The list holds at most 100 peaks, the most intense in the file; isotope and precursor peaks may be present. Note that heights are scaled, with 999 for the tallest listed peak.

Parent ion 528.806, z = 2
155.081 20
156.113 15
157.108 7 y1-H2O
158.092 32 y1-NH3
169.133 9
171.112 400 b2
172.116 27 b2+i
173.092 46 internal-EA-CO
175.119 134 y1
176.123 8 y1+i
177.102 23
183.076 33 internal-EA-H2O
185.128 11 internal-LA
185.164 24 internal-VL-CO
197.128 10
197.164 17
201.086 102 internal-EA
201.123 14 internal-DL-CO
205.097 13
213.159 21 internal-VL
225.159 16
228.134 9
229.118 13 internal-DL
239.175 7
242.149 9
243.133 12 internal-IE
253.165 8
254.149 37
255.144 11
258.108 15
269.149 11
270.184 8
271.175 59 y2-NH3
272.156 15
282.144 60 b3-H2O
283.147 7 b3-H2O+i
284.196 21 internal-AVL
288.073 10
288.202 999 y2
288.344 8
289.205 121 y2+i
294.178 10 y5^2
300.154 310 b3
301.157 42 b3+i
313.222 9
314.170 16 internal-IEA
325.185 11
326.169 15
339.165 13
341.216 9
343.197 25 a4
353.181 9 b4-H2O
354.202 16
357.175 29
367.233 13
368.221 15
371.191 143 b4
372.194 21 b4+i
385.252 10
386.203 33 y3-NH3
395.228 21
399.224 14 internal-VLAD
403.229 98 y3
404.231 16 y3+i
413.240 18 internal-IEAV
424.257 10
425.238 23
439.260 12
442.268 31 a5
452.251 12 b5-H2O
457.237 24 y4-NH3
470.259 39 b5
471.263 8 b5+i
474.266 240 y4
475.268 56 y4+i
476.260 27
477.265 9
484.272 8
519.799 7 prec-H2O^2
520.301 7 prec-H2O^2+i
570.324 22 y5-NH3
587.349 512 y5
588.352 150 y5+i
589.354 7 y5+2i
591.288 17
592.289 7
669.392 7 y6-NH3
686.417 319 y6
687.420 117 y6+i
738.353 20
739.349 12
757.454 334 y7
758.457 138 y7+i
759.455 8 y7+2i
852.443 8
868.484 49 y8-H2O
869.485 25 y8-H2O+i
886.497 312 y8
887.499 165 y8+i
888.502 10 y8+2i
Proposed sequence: GIEAVLADLR
Confidence: confident
Explained intensity: 90%
Bonds covered: 8 of 9
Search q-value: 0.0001
Organism: Pseudomonas aeruginosa
Order not shown by the fragments: G1-I2

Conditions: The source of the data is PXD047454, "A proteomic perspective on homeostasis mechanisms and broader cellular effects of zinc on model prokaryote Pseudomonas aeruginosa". Derived from Pseudomonas aeruginosa PAO1. Sample details: material: cells; medium: M9 minimal medium; time: 16 h (mid-log phase). The proteins were cleaved with trypsin. The measurements were made on Q Exactive.